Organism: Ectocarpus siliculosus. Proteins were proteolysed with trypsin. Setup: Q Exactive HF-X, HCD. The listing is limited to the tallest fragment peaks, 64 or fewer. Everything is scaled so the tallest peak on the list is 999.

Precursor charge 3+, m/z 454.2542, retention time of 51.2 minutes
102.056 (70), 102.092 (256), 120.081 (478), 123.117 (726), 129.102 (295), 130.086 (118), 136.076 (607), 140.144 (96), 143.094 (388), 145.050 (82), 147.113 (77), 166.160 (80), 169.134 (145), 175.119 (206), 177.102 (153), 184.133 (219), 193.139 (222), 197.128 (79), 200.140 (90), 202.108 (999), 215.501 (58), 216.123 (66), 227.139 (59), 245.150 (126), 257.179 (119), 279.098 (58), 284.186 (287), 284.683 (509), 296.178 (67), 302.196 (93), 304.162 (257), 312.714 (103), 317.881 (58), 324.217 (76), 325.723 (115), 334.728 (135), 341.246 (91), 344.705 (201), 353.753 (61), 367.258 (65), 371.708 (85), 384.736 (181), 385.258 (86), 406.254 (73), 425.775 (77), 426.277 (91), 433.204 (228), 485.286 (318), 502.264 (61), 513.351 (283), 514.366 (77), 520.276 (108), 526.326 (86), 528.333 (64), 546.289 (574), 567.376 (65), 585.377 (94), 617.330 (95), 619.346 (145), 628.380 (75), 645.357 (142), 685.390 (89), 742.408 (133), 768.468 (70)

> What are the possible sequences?
YDKLVPVLEER
Probability correct: 99%

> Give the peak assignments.
175.12 is y1; 304.16 is y2; 433.20 is y3; 546.29 is y4; 645.36 is y5; 742.41 is y6; 371.71 is y6^2; 279.10 is b2; 520.28 is b4; 619.35 is b5; 502.26 is b4-18; 102.06 is imm. E; 136.08 is imm. Y

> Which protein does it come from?
Short-chain dehydrogenase (Esi_0089_0063, D7G8H3), residues 59 to 69.

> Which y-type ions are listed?
y1, y2, y3, y4, y5 and y6.